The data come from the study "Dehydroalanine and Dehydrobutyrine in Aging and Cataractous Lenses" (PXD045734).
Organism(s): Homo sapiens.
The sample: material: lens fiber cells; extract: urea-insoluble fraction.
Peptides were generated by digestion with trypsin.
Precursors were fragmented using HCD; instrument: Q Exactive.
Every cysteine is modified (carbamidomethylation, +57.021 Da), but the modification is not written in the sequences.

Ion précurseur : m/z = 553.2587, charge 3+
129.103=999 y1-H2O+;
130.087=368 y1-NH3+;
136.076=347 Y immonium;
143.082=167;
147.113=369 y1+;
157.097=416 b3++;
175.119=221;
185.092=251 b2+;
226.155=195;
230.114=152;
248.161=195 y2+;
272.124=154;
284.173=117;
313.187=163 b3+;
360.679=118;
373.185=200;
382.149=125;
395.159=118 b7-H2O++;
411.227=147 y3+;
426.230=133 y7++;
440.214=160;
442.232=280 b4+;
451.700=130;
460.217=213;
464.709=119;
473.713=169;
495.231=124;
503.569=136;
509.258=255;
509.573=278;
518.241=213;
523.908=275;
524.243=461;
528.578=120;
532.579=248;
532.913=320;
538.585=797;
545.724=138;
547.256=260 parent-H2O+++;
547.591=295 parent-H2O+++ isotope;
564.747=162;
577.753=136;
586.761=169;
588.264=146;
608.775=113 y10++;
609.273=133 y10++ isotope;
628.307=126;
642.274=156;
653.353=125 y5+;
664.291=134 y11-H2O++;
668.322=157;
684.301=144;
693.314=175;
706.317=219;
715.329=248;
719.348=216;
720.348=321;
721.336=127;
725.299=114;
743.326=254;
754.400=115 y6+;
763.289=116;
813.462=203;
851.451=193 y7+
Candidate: SPKEPETPTELYTK and a calcium ion in place of two protons (+37.947 Da), position not fixed by the fragments 0.90
From protein: Filensin (BFSP1, Q12934)
Position in protein: 454-467